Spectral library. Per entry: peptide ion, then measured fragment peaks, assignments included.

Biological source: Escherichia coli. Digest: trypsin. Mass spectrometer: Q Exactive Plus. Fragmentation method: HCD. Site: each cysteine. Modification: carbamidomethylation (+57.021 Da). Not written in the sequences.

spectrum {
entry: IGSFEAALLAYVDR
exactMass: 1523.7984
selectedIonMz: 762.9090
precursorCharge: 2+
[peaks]
991.555 (10000) <y9>,
736.398 (9424) <y6>,
920.518 (8574) <y8>,
623.313 (7275) <y5>,
849.482 (7119) <y7>,
1120.597 (4883) <y10>,
175.119 (4199) <y1>,
552.276 (3550) <y4>,
120.081 (3315) <imm(F)>,
171.113 (2747) <b2>,
258.144 (2223) <b3>,
277.117 (1949) <int FE>,
207.112 (1818) <int SF-CO>,
676.329 (1658) <b7>,
274.118 (1591),
421.171 (1544) <int GSFE>,
240.134 (1475) <b3-H2O>,
348.155 (1392) <int FEA>,
235.107 (1379) <int SF>,
1267.662 (1371) <y11>,
359.208 (1370),
389.215 (1332) <y3>,
492.210 (1323),
1411.726 (1281) <y13>,
563.242 (1260),
377.217 (1249),
658.319 (1246) <b7-H2O>,
290.146 (1155) <y2>,
545.233 (1109),
243.133 (876),
403.161 (806),
474.194 (767),
346.139 (750),
789.404 (724),
1354.709 (709) <y12>,
1412.692 (692),
516.241 (670) <b5-H2O>,
129.102 (652),
143.118 (645) <a2>,
534.258 (624) <b5>
}
Confidence: almost certain